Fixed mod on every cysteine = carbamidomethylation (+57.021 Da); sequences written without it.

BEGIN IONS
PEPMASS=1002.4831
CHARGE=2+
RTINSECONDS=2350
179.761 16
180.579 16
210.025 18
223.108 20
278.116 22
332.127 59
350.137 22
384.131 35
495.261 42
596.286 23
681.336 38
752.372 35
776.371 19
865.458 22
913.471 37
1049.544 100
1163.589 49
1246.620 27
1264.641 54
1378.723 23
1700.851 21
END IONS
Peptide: DSFYNLTNPSIAWSFNK
How sure: high
Elemental formula: C93H130N22O28 | Calculated mass: 2002.9425 Da | Precursor mass error: +4.6 ppm | Bond coverage: 8 of 16 | Precursor neutral mass: 2002.952 Da
Ions assigned: 278.116 = internal YN, 332.127 = b3-H2O, 350.137 = b3, 495.261 = y4, 681.336 = y5, 752.372 = y6, 865.458 = y7, 1049.544 = y9, 1163.589 = y10, 1246.620 = y11-H2O, 1264.641 = y11

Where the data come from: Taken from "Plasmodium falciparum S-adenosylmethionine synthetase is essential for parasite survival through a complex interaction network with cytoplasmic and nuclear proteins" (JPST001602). The sample: organism: Plasmodium falciparum; strain: NF54; extract: streptavidin pull-down of biotinylated proteins; method: nanoLC-MS/MS Orbitrap Exploris 480 DDA positive mode. The proteins underwent trypsin digestion. Tandem mass spectra were obtained by HCD.